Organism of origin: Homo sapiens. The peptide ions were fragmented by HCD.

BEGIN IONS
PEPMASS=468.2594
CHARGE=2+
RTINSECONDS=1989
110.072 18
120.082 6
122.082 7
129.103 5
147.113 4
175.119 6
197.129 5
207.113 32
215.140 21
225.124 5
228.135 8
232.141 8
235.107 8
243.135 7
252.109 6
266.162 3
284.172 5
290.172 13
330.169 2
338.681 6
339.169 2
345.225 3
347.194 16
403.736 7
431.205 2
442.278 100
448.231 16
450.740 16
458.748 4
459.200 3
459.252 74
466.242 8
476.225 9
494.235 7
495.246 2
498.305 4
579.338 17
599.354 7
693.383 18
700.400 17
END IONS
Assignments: y1 (175.12); y2 (232.14); y3 (345.23); y4 (442.28); y5 (579.34); y5^2+ (290.17); y6 (693.38); y6^2+ (347.19); y7^2+ (403.74); b2 (243.14); b4 (494.24); y6-NH3^2+ (338.68); b2-H2O (225.12); b3-H2O (339.17); b4-H2O (476.23); a2 (215.14); a4 (466.24); precursor-H2O^2+ (459.25); internal-LN (228.14); internal-NH (252.11); imm H (110.07)
Assignment: ELNHPLGR
Confidence: 99%
Lower-ranked matches: none close
Modified residues: none
Molecular formula: C40H66N14O12
Theoretical neutral mass: 934.4985 Da
Error: +6.2 ppm
Protein: U3 small nucleolar RNA-associated protein 6 homolog (UTP6, Q9NYH9)
Residues: 555-562
Observed mass: 934.504 Da
Residues the ladder does not order: none